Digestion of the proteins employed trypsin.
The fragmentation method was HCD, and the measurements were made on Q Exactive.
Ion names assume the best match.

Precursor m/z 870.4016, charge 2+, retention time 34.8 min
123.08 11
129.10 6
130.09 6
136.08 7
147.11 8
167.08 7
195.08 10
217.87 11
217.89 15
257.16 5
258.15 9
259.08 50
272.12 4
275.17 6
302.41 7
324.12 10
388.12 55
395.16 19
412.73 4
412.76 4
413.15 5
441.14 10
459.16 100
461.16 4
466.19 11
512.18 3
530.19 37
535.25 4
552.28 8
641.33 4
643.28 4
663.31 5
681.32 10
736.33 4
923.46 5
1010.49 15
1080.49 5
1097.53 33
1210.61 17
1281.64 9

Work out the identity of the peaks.
147.11: y1+ | 275.17: y2+ | 552.28: y4+ | 681.32: y5+ | 923.46: y6+ | 1010.49: y7+ | 1097.53: y8+ | 1210.61: y9+ | 1281.64: y10+ | 641.33: y10++ | 259.08: b2+ | 388.12: b3+ | 459.16: b4+ | 530.19: b5+ | 643.28: b6+ | 129.10: y1-H2O+ | 130.09: y1-NH3+ | 257.16: y2-H2O+ | 258.15: y2-NH3+ | 535.25: y4-NH3+ | 663.31: y5-H2O+ | 1080.49: y8-NH3+ | 195.08: b2-CH4SO+ | 324.12: b3-CH4SO+ | 395.16: b4-CH4SO+ | 441.14: b4-H2O+ | 466.19: b5-CH4SO+ | 512.18: b5-H2O+ | 272.12: int(EAA) | 136.08: imm(Y)

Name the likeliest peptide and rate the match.
[-17.0265]-QM[+15.9949]EAALSSK[+114.0429]ENYQK (confidence 99%)

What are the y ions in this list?
y1, y2, y4, y5, y6, y7, y8, y9 and y10.

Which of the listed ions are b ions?
b2, b3, b4, b5 and b6.

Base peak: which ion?
Assignment for m/z 459.16: b4+, i.e. the first 4 residues (QMEA), charge 1+.